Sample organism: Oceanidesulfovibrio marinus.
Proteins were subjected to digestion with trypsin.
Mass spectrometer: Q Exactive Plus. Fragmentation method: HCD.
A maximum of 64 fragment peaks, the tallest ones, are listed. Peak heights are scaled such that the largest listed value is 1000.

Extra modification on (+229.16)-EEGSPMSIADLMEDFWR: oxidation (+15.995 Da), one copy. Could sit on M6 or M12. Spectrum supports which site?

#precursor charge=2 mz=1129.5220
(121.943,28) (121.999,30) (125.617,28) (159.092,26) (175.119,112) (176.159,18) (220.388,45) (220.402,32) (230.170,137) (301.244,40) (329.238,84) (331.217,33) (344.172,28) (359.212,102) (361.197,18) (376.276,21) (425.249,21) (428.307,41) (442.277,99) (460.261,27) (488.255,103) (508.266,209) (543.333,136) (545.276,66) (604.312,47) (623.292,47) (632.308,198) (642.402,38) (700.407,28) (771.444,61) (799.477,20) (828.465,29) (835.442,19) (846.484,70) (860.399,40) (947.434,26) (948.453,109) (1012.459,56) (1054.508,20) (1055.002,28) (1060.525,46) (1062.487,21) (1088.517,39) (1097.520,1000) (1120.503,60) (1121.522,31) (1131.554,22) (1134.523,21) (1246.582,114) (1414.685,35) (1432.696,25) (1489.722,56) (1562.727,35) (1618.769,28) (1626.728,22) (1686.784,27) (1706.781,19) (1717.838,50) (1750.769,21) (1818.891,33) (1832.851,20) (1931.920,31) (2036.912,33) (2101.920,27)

On the basis of y7 at 1012.459, b8 at 1060.525 and b10 at 1246.582, the site that fits is M12, not M6. It sits on M12: (+229.16)-EEGSPMSIADLM(+15.99)EDFWR.

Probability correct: 0.99
Identified fragments: W immonium = 159.092; y1 = 175.119; cleaved tag = 230.170; a1 = 331.217; y2-NH3 = 344.172; b1 = 359.212; y2 = 361.197; a2 = 460.261; b2 = 488.255; y3 = 508.266; b3 = 545.276; a4 = 604.312; y4 = 623.292; b4 = 632.308; b6 = 860.399; b7 = 947.434; y7-CH4SO = 948.453; y7 = 1012.459; b8 = 1060.525; p-CH4SO^2 = 1097.520; p-H2O^2 = 1120.503; b9 = 1131.554; y9-CH4SO = 1134.523; b10 = 1246.582; y13-CH4SO = 1562.727; y13 = 1626.728; y15-CH4SO = 1706.781; b14 = 1750.769